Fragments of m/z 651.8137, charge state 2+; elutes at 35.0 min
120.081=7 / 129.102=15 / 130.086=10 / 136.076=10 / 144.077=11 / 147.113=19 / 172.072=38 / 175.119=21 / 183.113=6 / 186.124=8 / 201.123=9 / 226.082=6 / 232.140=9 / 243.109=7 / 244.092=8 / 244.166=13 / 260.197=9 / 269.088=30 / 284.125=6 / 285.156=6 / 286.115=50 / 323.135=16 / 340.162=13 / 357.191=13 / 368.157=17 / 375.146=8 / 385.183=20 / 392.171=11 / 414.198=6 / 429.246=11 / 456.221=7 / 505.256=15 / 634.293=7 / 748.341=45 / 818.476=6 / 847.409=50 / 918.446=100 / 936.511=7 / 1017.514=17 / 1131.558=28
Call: (+43.01)-QNVAVNELC(+57.02)GR, probability 99%
Molecular formula: C51H87N19O19S; Theoretical neutral mass: 1301.6146 Da; From protein: Zyxin (ZYX, Q15942); Location: 376-386; Species: Homo sapiens; Stretches of unproven order: none
Ion assignments:
120.081=7 ? / 129.102=15 ? / 130.086=10 ? / 136.076=10 ? / 144.077=11 a1 / 147.113=19 ? / 172.072=38 b1 / 175.119=21 y1 / 183.113=6 ? / 186.124=8 ? / 201.123=9 ? / 226.082=6 internal NE-H2O / 232.140=9 y2 / 243.109=7 ? / 244.092=8 internal NE / 244.166=13 ? / 260.197=9 ? / 269.088=30 b2-NH3 / 284.125=6 ? / 285.156=6 internal NVA / 286.115=50 b2 / 323.135=16 ? / 340.162=13 ? / 357.191=13 a3 / 368.157=17 b3-NH3 / 375.146=8 y3-NH3 / 385.183=20 b3 / 392.171=11 y3 / 414.198=6 internal AVNE / 429.246=11 ? / 456.221=7 b4 / 505.256=15 y4 / 634.293=7 y5 / 748.341=45 y6 / 818.476=6 ? / 847.409=50 y7 / 918.446=100 y8 / 936.511=7 ? / 1017.514=17 y9 / 1131.558=28 y10

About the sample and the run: Sampled organism(s): Homo sapiens. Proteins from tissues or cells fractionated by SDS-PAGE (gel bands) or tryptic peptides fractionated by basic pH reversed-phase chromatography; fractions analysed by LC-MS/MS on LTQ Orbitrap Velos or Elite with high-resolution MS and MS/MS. Experimental condition: clinical group: histologically normal; time: adult; material: monocytes; extract: basic reversed-phase peptide fractionation; method: basic reversed-phase fractionation, LTQ Orbitrap Elite; fraction: 25. Digest: trypsin. Tandem mass spectra were obtained by HCD.